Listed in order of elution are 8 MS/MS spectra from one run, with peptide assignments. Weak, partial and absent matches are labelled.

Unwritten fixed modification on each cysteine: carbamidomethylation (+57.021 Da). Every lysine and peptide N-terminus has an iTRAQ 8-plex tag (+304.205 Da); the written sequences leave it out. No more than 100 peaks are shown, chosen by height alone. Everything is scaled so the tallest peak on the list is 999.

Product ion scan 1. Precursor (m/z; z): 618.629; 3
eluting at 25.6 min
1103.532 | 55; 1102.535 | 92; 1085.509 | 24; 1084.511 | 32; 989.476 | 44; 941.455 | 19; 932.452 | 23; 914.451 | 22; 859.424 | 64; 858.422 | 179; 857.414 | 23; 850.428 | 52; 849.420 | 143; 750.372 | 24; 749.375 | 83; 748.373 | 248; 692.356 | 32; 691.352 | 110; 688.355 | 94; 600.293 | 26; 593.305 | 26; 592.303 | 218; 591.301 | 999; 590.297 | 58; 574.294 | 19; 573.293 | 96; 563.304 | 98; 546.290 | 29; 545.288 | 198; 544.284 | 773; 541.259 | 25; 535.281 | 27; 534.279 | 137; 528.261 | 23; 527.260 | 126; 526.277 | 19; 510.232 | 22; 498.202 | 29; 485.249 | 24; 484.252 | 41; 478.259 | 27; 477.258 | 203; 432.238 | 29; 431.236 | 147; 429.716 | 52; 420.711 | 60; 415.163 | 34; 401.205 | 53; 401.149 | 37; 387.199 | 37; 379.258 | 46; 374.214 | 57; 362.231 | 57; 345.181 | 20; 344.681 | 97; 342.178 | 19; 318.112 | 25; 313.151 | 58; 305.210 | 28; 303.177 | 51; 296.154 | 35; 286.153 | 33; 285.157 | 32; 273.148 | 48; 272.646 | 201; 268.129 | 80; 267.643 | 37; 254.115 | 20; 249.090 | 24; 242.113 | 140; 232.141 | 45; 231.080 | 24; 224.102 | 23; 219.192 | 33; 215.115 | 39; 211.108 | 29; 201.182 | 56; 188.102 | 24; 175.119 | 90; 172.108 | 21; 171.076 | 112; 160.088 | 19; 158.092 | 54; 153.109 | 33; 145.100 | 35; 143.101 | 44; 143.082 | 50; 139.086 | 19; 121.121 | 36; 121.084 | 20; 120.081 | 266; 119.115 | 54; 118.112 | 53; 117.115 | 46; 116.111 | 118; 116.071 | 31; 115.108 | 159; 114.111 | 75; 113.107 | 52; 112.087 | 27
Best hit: GDGGPP(ox)GM(ox)TGFP(ox)GAAGR
Probability correct: 90%
Matched intensity: 79%
Taxon: Homo sapiens
Annotated peaks: imm. R-NH3 (112.09), reporter ion (113.11), reporter ion (114.11), reporter ion (115.11), reporter ion (116.11), reporter ion (117.12), reporter ion (118.11), reporter ion (119.12), reporter ion (121.12), int. AA (143.08), y1-NH3 (158.09), int. P(ox)G (171.08), y1 (175.12), int. PP(ox) (211.11), y2-NH3 (215.12), int. M(ox)T-H2O (231.08), y2 (232.14), int. P(ox)GA (242.11), int. M(ox)T (249.09), int. GPP(ox) (268.13), y6++ (272.65), y6++ M+1 (273.15), y3-NH3 (286.15), y3 (303.18), whole tag (305.21), int. P(ox)GAA (313.15), int. P(ox)GM(ox) (318.11), b1 (362.23), y4 (374.21), int. PP(ox)GM(ox) (415.16), y5 (431.24), y5 M+1 (432.24), b2 (477.26), b2 M+1 (478.26), y6-NH3 (527.26), y6-NH3 M+1 (528.26), b3 (534.28), b3 M+1 (535.28), y6 (544.28), y6 M+1 (545.29), y6 M+2 (546.29), a4 (563.30), b4-H2O (573.29), b4-H2O M+1 (574.29), b4 (591.30), b4 M+1 (592.30), b4 M+2 (593.31), b5 (688.36), y7 (691.35), y7 M+1 (692.36), y8 (748.37), y8 M+1 (749.38), y8 M+2 (750.37), y9 (849.42), y9 M+1 (850.43), b7 (858.42), b7 M+1 (859.42), y10-CH4SO (932.45), b8-CH4SO (941.46), y11-CH4SO (989.48)

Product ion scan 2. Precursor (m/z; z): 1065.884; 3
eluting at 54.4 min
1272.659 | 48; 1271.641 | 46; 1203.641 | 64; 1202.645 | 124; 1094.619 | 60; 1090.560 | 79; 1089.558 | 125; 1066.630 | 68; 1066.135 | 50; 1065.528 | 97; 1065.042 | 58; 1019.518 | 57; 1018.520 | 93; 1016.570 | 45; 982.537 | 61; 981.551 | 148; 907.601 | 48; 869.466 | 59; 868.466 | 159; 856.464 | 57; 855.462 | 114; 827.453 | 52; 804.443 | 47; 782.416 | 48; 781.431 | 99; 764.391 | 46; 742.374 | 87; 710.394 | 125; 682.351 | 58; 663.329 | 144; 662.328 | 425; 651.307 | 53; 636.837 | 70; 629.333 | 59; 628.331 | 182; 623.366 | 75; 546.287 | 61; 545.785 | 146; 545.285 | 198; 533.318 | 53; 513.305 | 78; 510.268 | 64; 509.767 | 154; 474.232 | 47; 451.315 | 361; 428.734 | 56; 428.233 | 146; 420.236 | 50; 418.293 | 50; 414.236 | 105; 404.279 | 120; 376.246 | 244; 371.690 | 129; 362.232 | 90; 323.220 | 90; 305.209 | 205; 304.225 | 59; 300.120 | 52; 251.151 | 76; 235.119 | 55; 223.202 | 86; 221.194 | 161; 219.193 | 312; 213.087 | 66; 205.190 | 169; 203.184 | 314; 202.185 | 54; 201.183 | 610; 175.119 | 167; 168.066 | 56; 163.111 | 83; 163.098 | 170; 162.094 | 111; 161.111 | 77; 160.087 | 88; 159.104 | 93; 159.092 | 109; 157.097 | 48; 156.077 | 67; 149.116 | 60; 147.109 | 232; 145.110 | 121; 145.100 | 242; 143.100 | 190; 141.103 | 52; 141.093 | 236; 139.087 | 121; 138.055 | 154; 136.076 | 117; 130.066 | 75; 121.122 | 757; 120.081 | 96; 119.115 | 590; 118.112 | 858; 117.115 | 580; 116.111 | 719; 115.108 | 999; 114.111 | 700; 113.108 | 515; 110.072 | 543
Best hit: AHDGGIYAISWSPDSTHLLSASGDK at M+2
Probability correct: 99%
Matched intensity: 61%
Taxon: Homo sapiens
Annotated peaks: imm. H (110.07), reporter ion (113.11), reporter ion (114.11), reporter ion (115.11), reporter ion (116.11), reporter ion (117.12), reporter ion (118.11), reporter ion (119.12), reporter ion (121.12), imm. Y (136.08), imm. W (159.09), int. SPD (300.12), whole tag (305.21), b5++ (371.69), b1 (376.25), b6++ (428.23), b6++ M+1 (428.73), y1 (451.32), int. ISWS (474.23), b7++ (509.77), b7++ M+1 (510.27), b2 (513.31), b8++ (545.29), b8++ M+1 (545.79), b8++ M+2 (546.29), y3 (623.37), b3 (628.33), b3 M+1 (629.33), int. PDSTHL (651.31), y4 (710.39), b5 (742.37), y5 (781.43), b6 (855.46), b6 M+1 (856.46), y6 (868.47), y6 M+1 (869.47), y7 (981.55), b7 (1018.52), b7 M+1 (1019.52), b8 (1089.56), b8 M+1 (1090.56), y8 (1094.62), b9 (1202.65), b9 M+1 (1203.64)

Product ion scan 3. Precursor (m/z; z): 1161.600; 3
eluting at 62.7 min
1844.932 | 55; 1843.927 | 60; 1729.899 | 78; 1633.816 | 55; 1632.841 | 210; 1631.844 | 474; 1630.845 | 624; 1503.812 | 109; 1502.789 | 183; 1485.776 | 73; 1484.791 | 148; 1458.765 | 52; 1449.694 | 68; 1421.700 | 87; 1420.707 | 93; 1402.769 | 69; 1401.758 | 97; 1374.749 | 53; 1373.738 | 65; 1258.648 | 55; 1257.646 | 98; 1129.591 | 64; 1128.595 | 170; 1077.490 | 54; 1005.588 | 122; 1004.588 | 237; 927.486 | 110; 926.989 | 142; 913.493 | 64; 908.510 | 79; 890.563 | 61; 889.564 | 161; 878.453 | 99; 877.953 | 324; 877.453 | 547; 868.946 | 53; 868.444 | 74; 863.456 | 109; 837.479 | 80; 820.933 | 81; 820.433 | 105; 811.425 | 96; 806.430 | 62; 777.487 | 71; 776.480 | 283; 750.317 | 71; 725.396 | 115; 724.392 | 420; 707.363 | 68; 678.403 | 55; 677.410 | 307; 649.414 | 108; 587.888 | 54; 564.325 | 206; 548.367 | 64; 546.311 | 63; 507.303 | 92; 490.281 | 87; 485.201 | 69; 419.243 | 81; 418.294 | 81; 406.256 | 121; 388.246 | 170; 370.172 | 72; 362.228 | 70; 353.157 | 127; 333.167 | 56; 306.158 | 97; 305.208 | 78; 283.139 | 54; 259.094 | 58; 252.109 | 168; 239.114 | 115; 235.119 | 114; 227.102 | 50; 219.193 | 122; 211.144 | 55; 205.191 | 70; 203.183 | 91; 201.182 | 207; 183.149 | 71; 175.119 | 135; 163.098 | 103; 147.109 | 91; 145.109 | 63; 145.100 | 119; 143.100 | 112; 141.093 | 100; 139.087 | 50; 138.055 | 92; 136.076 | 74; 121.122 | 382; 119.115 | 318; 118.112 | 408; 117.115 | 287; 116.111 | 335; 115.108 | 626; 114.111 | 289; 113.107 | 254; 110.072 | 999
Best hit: TTGIVLDSGD(-h2o)GVTHNVPIYEGYALPHAIMR
Probability correct: 75%
Competing matches: TTGIVLDSGDGVT(-h2o)HNVPIYEGYALPHAIMR, 5%
Positional isomers that this scan does not fully resolve.
Annotated peaks (first sequence): imm. H (110.07), reporter ion (113.11), reporter ion (114.11), reporter ion (115.11), reporter ion (116.11), reporter ion (117.12), reporter ion (118.11), reporter ion (119.12), reporter ion (121.12), imm. Y (136.08), y1 (175.12), int. PI-CO (183.15), int. PI (211.14), int. PH (235.12), int. TH (239.11), int. HN (252.11), y2 (306.16), int. THN (353.16), b1 (406.26), y3 (419.24), y4 (490.28), b2 (507.30), b3-H2O (546.31), b3 (564.33), a4 (649.41), b4 (677.41), y6-NH3 (707.36), y6 (724.39), y6 M+1 (725.40), b5 (776.48), b5 M+1 (777.49), b14-H2O++ (811.43), b14++ (820.43), b14++ M+1 (820.93), y7 (837.48), b15-H2O++ (868.44), b15-H2O++ M+1 (868.95), b15++ (877.45), b15++ M+1 (877.95), b15++ M+2 (878.45), b6 (889.56), b6 M+1 (890.56), y8 (908.51), b16++ (926.99), b16++ M+1 (927.49), b7 (1004.59), b7 M+1 (1005.59), y10 (1128.60), y10 M+1 (1129.59), y11 (1257.65), y11 M+1 (1258.65), b12 (1401.76), b12 M+1 (1402.77), y12 (1420.71), y12 M+1 (1421.70), b13-H2O (1484.79), b13 (1502.79), y14 (1630.85), y14 M+1 (1631.84), y14 M+2 (1632.84), y15 (1729.90), y16 (1843.93), y16 M+1 (1844.93)

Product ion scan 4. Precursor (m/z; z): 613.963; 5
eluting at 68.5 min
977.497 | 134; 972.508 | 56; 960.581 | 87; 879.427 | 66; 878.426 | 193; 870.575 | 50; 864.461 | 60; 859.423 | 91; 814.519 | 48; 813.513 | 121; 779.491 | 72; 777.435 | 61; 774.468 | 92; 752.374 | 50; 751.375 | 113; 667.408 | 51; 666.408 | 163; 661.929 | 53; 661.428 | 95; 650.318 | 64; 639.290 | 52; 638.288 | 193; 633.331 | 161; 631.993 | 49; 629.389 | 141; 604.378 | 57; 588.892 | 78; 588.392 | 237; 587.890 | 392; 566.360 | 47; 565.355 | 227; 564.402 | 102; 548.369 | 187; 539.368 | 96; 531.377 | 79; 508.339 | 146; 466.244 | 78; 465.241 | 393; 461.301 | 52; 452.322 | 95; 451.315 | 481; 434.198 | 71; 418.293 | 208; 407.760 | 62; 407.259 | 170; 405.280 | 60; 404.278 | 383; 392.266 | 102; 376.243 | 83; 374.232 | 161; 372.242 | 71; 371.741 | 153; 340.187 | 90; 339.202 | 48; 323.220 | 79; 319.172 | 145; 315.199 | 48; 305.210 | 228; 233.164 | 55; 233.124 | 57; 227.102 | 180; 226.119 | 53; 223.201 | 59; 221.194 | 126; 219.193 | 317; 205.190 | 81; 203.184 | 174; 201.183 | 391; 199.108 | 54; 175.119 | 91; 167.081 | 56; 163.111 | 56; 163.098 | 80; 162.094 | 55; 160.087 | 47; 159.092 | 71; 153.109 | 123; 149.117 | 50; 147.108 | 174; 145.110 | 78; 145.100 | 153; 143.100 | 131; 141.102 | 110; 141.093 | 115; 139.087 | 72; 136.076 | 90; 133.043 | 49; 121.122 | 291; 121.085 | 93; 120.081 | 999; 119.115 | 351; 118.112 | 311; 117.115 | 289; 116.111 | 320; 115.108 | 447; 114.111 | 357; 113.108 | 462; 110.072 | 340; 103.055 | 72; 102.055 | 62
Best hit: CPAPELLGGPSVFLFPPKPK at M+2
Probability correct: 90%
Matched intensity: 39%
Annotated peaks: imm. E (102.06), reporter ion (113.11), reporter ion (114.11), reporter ion (115.11), reporter ion (116.11), reporter ion (117.12), reporter ion (118.11), reporter ion (119.12), reporter ion (121.12), imm. C(cam) (133.04), whole tag (305.21), y5+++ (392.27), y1 (451.32), y1 M+1 (452.32), b1 (465.24), b1 M+1 (466.24), y4++ (539.37), y2 (548.37), y5++ (587.89), y5++ M+1 (588.39), y5++ M+2 (588.89), b3 (633.33), y6++ (661.43), y6++ M+1 (661.93), b5 (859.42), b6 (972.51)

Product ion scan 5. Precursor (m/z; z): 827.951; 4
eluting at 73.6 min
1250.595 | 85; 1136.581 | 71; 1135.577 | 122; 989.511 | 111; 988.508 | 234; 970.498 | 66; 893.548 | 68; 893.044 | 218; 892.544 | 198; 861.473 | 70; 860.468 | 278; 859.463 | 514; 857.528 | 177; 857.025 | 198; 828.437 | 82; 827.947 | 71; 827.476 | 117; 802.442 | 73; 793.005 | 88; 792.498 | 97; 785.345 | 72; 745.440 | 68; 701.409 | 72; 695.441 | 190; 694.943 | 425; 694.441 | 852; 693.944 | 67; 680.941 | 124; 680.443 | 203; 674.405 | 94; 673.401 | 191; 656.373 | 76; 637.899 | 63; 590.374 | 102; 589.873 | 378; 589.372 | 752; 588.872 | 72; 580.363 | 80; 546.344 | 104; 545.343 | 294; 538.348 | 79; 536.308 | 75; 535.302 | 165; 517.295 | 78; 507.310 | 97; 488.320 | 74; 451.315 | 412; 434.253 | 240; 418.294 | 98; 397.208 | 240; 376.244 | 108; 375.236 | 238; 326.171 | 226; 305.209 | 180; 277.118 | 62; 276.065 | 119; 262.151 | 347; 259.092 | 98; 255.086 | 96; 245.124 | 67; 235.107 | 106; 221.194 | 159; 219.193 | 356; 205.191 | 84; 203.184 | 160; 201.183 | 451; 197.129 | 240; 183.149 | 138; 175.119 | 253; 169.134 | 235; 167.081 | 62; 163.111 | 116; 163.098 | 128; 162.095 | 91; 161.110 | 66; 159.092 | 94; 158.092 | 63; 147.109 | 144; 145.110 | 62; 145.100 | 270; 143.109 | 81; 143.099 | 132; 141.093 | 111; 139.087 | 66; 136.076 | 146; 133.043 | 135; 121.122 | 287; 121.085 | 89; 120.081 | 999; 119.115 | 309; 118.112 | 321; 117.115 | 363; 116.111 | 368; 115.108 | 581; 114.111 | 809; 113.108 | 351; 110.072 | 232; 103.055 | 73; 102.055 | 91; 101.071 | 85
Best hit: ETPLKPIPVEALCDFEGEQGLISR at M+2
Probability correct: 99%
Matched intensity: 67%
Taxon: Homo sapiens
Annotated peaks: imm. Q (101.07), imm. E (102.06), reporter ion (113.11), reporter ion (114.11), reporter ion (115.11), reporter ion (116.11), reporter ion (117.12), reporter ion (118.11), reporter ion (119.12), reporter ion (121.12), imm. C(cam) (133.04), y1-NH3 (158.09), int. PV-CO (169.13), y1 (175.12), int. PV (197.13), y2-NH3 (245.12), y2 (262.15), int. CD (276.07), int. FE (277.12), int. PVE (326.17), y3 (375.24), int. PVEA (397.21), b1 (434.25), y4 (488.32), a2 (507.31), b2-H2O (517.30), b2 (535.30), int. PIPVE (536.31), y5 (545.34), y5 M+1 (546.34), b5-H2O++ (580.36), b5++ (589.37), b5++ M+1 (589.87), b5++ M+2 (590.37), b6++ (637.90), y6-NH3 (656.37), y6 (673.40), y6 M+1 (674.41), b7++ (694.44), b7++ M+1 (694.94), b7++ M+2 (695.44), b4 (745.44), b9++ (792.50), b9++ M+1 (793.01), y7 (802.44), b10++ (857.03), b10++ M+1 (857.53), y8 (859.46), y8 M+1 (860.47), y8 M+2 (861.47), b11++ (892.54), b11++ M+1 (893.04), b11++ M+2 (893.55), y9-H2O (970.50), y9 (988.51), y9 M+1 (989.51), y10 (1135.58), y10 M+1 (1136.58), y11 (1250.60)

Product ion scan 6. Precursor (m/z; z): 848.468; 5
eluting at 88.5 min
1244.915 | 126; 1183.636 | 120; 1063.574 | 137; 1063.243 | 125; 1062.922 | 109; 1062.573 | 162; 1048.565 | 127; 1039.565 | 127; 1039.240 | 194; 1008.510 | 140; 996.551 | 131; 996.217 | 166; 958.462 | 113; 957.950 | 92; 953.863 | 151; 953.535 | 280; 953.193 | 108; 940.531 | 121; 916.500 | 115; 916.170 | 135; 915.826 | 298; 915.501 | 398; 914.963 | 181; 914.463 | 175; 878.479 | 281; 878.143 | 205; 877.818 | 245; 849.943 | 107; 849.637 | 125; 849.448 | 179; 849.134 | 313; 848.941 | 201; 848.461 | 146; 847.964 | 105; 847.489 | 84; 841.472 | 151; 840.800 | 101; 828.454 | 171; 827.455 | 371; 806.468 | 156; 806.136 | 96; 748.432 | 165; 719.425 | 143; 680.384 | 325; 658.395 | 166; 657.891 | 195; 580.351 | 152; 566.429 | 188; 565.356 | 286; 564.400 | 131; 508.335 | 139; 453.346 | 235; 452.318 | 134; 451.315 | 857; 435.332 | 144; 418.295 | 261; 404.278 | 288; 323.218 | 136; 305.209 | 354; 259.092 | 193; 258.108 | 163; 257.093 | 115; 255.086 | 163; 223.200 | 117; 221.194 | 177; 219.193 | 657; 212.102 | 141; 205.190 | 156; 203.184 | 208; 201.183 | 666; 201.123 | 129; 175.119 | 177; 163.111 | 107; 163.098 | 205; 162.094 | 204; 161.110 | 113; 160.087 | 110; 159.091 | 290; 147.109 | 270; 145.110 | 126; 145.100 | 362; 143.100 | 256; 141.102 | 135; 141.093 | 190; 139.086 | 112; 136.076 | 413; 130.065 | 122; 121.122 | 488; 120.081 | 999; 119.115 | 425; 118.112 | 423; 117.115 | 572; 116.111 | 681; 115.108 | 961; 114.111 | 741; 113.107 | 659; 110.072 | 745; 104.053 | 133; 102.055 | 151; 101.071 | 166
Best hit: SIVDYKPNLDLLEQ(deam)QHQLIQEALIFDNK
Probability correct: 50%
Competing matches: SIVDYKPNLDLLEQQ(deam)HQLIQEALIFDNK, 10%; SIVDYKPNLDLLEQQHQLIQEALIFDNK at M+1, 10%; SIVDYKPN(deam)LDLLEQQHQLIQEALIFDNK, 5%
Annotated peaks (first sequence): imm. Q (101.07), imm. E (102.06), imm. H (110.07), reporter ion (113.11), reporter ion (114.11), reporter ion (115.11), reporter ion (116.11), reporter ion (117.12), reporter ion (118.11), reporter ion (119.12), reporter ion (121.12), imm. Y (136.08), whole tag (305.21), y1 (451.32), y1 M+1 (452.32), y2 (565.36), b6++ (657.89), b6++ M+1 (658.40), y3 (680.38), b4 (719.43), y4 (827.46), y4 M+1 (828.45), b18+++ (915.50), y5 (940.53), b19+++ (953.19), b19+++ M+1 (953.54), b19+++ M+2 (953.86), b22+++ (1062.57), b15++ (1183.64)

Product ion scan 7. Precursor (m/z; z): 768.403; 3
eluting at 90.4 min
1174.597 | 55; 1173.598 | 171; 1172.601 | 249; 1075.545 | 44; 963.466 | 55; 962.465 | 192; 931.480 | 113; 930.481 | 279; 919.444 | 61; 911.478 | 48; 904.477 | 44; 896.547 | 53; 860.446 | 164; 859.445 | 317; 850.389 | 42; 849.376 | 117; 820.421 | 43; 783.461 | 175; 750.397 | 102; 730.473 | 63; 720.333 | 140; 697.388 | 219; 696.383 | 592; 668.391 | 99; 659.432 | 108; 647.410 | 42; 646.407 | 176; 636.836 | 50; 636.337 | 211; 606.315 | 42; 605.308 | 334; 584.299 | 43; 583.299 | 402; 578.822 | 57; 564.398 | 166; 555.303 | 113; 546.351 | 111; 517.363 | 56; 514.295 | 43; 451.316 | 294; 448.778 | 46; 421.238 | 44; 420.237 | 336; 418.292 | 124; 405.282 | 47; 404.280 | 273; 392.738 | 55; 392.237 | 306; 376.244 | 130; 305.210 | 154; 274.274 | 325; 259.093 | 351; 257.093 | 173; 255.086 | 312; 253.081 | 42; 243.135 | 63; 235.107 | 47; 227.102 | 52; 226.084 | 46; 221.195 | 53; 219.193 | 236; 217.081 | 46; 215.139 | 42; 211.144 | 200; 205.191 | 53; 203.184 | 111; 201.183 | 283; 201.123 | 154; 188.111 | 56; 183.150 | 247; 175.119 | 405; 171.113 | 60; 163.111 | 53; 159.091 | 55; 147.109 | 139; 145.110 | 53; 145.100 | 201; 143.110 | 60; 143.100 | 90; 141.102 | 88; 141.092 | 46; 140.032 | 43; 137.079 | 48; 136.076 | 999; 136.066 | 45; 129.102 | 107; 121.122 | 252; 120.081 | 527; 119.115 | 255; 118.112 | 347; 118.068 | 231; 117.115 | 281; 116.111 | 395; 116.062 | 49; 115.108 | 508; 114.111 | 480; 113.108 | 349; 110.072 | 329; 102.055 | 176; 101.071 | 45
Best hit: DYIYAVTPLLEDALMDR at M+1
Probability correct: 99%
Matched intensity: 54%
Taxon: Homo sapiens
Annotated peaks: imm. E (102.06), reporter ion (113.11), reporter ion (114.11), reporter ion (115.11), reporter ion (116.11), reporter ion (117.12), reporter ion (118.11), reporter ion (119.12), reporter ion (121.12), imm. Y (136.08), imm. Y M+1 (137.08), y1 (175.12), whole tag (305.21), a1 (392.24), b1 (420.24), b1 M+1 (421.24), a2 (555.30), b2 (583.30), b2 M+1 (584.30), y5 (605.31), y5 M+1 (606.32), a3 (668.39), b3 (696.38), b3 M+1 (697.39), y6 (720.33), y7 (849.38), b4 (859.45), b4 M+1 (860.45), b5 (930.48), b5 M+1 (931.48), y8 (962.47), y8 M+1 (963.47), y9 (1075.55), y10 (1172.60), y10 M+1 (1173.60), y10 M+2 (1174.60)

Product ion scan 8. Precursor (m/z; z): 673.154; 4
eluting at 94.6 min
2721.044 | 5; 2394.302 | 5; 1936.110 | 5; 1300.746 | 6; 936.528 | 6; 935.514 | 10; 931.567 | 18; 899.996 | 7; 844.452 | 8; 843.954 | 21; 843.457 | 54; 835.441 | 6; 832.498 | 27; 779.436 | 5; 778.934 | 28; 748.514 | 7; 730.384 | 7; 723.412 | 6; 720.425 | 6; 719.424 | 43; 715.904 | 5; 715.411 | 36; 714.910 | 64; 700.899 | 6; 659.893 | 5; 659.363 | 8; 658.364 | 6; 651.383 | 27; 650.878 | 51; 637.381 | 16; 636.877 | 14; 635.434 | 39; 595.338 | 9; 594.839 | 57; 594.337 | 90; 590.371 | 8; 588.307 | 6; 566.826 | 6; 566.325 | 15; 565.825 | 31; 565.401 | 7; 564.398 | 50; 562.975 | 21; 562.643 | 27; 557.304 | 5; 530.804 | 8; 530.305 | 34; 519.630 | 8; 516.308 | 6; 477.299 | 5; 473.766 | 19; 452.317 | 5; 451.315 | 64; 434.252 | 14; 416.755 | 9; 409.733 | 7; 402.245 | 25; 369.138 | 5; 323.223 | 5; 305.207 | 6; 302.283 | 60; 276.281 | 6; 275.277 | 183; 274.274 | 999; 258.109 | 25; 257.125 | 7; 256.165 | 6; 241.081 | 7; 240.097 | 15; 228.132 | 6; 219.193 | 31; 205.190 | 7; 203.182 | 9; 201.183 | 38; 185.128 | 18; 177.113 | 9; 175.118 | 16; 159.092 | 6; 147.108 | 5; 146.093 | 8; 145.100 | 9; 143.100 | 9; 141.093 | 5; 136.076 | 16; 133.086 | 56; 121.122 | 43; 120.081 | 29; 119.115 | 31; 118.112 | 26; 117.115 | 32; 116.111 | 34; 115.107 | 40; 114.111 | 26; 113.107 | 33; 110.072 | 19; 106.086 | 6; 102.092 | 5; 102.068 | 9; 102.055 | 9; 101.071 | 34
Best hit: RLEDQLAGLQQELAALALK at M+1
Probability correct: 99%
Matched intensity: 36%
Taxon: Homo sapiens
Annotated peaks: imm. Q (101.07), imm. E (102.06), reporter ion (113.11), reporter ion (114.11), reporter ion (115.11), reporter ion (116.11), reporter ion (117.12), reporter ion (118.11), reporter ion (119.12), reporter ion (121.12), int. LAA (256.17), b4++ (409.73), y1 (451.32), y1 M+1 (452.32), b5++ (473.77), b6++ (530.31), b6++ M+1 (530.80), b7-NH3++ (557.30), y2 (564.40), y2 M+1 (565.40), b7++ (565.83), b7++ M+1 (566.33), b7++ M+2 (566.83), b8++ (594.34), b8++ M+1 (594.84), b8++ M+2 (595.34), y3 (635.43), b9++ (650.88), b9++ M+1 (651.38), b10++ (714.91), b10++ M+1 (715.41), y4 (748.51), b11++ (778.93), b11++ M+1 (779.44), b12++ (843.46), b12++ M+1 (843.95), b12++ M+2 (844.45), b13++ (900.00), b14++ (935.51), b9 (1300.75)

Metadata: Species of origin: Homo sapiens. Tissue ground in liquid nitrogen, extracted in SDS/DTT/Tris buffer at 95 °C with sonication, tryptic digestion, iTRAQ labelling, LC-MS/MS on a Q Exactive. Enzymatic digestion was performed using trypsin. The instrument used was Q Exactive.